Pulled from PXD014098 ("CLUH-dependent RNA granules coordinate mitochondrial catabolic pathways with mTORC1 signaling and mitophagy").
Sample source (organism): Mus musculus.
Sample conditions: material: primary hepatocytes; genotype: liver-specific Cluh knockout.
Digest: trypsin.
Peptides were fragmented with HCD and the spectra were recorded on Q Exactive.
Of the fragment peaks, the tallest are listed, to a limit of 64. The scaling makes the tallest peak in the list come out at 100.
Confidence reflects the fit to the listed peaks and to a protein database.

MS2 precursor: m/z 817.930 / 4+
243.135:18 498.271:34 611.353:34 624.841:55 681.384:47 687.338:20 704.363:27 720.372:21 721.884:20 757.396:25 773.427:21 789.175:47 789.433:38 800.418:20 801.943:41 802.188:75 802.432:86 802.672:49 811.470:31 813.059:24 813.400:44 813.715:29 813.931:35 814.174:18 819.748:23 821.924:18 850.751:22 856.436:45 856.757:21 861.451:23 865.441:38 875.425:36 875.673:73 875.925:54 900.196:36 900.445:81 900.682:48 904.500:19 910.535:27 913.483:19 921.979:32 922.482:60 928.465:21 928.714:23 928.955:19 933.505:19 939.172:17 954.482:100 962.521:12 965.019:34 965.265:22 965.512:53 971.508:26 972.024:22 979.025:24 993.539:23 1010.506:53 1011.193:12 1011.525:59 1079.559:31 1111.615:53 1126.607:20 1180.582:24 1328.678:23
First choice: DSRLVLEVAQHLGESTVRTIAM[+15.9949]DGTEGLVR, 0.60
Precursor neutral mass: 3267.691 Da
Annotation: 624.841: b11²⁺ | 681.384: b12²⁺ | 789.175: y29⁴⁺ | 861.451: y16²⁺ | 922.482: y18-CH4SO²⁺ | 954.482: y18²⁺ | 1079.559: y20²⁺ | 1111.615: b10